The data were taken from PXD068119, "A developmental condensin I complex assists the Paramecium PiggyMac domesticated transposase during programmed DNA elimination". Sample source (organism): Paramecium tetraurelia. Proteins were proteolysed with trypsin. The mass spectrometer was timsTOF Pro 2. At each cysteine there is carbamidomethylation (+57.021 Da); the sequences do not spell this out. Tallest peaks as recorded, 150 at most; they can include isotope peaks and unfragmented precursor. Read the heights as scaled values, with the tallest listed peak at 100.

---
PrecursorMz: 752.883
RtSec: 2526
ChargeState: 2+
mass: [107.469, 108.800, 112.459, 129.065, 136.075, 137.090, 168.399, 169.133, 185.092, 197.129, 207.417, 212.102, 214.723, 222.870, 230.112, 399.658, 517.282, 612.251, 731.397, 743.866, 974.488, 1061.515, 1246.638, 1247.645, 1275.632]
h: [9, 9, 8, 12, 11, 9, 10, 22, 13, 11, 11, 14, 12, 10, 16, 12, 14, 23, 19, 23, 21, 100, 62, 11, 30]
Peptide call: QTTISNETIDNLR
Assignment confidence: probable, 90%
Calculated monoisotopic mass: 1503.7529 Da | Explained intensity: 48% | Backbone bonds with an ion: 5 of 12 | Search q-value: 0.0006 | Protein match: Uncharacterized protein (GSPATT00016210001, A0DEB7) | Location: 80-92 | Species: Paramecium tetraurelia | Precursor neutral mass: 1503.751 Da
Matched peaks: 517.28 = y4, 731.40 = y6, 974.49 = y8, 1061.52 = y9, 1275.63 = y11, 230.11 = b2, 212.10 = b2-H2O, 743.87 = precursor-H2O 2+